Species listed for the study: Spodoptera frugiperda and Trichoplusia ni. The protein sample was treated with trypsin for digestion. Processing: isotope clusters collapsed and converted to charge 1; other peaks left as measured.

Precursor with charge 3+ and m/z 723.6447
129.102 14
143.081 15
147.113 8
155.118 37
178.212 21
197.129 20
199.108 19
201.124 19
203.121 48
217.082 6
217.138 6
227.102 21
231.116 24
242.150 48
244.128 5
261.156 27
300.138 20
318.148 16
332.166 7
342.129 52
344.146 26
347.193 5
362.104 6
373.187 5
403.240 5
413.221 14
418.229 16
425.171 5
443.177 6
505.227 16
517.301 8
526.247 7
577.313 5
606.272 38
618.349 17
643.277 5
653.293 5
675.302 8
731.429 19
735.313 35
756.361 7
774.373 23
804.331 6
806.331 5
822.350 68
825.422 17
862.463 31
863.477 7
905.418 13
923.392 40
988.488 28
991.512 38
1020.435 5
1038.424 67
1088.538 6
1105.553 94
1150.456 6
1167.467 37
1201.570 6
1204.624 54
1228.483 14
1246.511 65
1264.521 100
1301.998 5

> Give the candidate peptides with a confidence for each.
  VMSLLDDMPEDTSETDENK (confidence 0.99)

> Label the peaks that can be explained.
{"129.102": "y1-H2O", "147.113": "y1", "199.108": "internal-PE-CO", "201.124": "internal-SL", "203.121": "a2", "217.082": "internal-DT", "227.102": "internal-PE", "231.116": "b2", "244.128": "y2-NH3", "261.156": "y2", "300.138": "b3-H2O", "318.148": "b3", "332.166": "internal-MSL", "342.129": "internal-PED", "344.146": "internal-LDD", "362.104": "internal-DDM", "413.221": "b4-H2O", "443.177": "internal-PEDT", "505.227": "y4", "606.272": "y5", "735.313": "y6", "756.361": "b7-H2O", "774.373": "b7", "804.331": "y7-H2O", "822.350": "y7", "905.418": "b8", "923.392": "y8", "1038.424": "y9", "1150.456": "y10-NH3", "1167.467": "y10", "1264.521": "y11"}

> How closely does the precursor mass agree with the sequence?
The m/z should be 723.6452 in theory, so the error is -0.7 ppm.

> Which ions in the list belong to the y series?
y1, y2, y4, y5, y6, y7, y8, y9, y10 and y11.

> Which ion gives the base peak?
The annotation at m/z 1264.521 is y11, which stands for the last 11 residues (PEDTSETDENK), charge 1+.